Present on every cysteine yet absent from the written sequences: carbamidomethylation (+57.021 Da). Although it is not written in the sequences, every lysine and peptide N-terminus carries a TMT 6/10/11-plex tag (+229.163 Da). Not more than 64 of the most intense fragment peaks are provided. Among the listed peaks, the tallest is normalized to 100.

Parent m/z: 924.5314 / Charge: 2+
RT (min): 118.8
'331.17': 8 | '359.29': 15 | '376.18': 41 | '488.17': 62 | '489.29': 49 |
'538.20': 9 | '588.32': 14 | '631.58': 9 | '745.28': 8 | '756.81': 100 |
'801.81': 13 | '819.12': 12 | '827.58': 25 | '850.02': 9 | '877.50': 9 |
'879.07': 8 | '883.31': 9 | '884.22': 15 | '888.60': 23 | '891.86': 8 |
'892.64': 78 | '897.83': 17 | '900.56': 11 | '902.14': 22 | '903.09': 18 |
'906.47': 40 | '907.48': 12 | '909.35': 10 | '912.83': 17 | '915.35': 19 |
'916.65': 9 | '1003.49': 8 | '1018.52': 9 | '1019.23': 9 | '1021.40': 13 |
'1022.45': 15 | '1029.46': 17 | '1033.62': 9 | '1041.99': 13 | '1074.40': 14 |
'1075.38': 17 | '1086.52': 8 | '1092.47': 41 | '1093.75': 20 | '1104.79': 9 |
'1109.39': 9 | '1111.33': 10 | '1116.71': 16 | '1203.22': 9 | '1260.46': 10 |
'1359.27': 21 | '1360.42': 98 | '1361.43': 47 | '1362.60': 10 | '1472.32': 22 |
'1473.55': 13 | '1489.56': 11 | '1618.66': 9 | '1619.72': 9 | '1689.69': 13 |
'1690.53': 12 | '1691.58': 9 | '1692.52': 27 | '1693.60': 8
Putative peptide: EEPFSTTAPAVIK (very high, 99%)
Modified residues: only the fixed ones
Molecular formula: C79[13C]8H140N16[15N]2O25
Precursor error: +2.0 ppm
Protein match: Protein bassoon (Bsn, O88737)
Protein positions: 2312-2324
Measured neutral mass: 1847.048 Da
Peak assignments: {"y11+": 1360.42, "b2+": 488.17, "y11+ 13C": 1361.43, "y1+": 376.18, "b8+": 1092.47, "y6+": 827.58, "precursor-H2O++": 915.35, "y8+": 1029.46, "y9+": 1116.71, "b1+": 359.29, "y3+": 588.32, "b8-H2O+": 1074.40, "b7+": 1021.40, "b5+": 819.12, "y12+": 1489.56, "b10+": 1260.46, "y12++": 745.28, "b7-H2O+": 1003.49, "a1+": 331.17}

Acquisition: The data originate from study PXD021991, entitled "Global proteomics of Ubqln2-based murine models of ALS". The study covers Homo sapiens and Mus musculus. Recorded for this sample: material: hippocampus; tmt channels: Ubqln2 knockout and wild type littermates mixed; method: TMT10-plex SPS-MS3, Orbitrap Fusion; fraction: 3. Proteolytic enzyme: trypsin. For these spectra the fragmentation method was CID. Fragment masses are of low resolution, good to about 0.5 m/z.